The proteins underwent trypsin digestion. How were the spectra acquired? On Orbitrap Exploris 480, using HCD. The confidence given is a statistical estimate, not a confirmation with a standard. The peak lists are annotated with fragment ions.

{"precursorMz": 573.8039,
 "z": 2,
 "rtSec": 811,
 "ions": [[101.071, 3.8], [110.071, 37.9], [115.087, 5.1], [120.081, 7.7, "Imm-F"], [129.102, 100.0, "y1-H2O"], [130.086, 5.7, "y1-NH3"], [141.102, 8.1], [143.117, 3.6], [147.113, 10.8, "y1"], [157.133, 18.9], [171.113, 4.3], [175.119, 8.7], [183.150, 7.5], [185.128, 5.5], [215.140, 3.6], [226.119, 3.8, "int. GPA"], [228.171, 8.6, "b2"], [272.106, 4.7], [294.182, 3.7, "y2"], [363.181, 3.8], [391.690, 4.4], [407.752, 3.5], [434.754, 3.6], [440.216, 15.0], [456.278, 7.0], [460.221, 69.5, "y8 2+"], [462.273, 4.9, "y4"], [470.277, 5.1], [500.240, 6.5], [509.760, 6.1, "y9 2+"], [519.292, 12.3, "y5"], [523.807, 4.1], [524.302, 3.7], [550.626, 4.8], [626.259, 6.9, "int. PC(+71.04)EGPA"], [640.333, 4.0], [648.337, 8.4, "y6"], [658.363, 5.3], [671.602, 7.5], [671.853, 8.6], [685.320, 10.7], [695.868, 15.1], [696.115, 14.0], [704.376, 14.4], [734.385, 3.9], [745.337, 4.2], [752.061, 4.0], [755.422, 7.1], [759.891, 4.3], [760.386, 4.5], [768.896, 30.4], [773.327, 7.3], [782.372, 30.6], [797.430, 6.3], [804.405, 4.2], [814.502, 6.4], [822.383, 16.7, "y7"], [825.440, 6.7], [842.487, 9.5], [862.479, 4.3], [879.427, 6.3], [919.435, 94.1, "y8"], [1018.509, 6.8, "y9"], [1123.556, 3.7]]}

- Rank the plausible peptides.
  * KVPC(+71.04)EGPAFK [strong, 90%]

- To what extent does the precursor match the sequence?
  Theory gives m/z 573.8024; the error is then +2.6 ppm.

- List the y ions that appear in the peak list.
  y1, y2, y4, y5, y6, y7, y8 and y9.

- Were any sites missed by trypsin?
  1, namely after K1.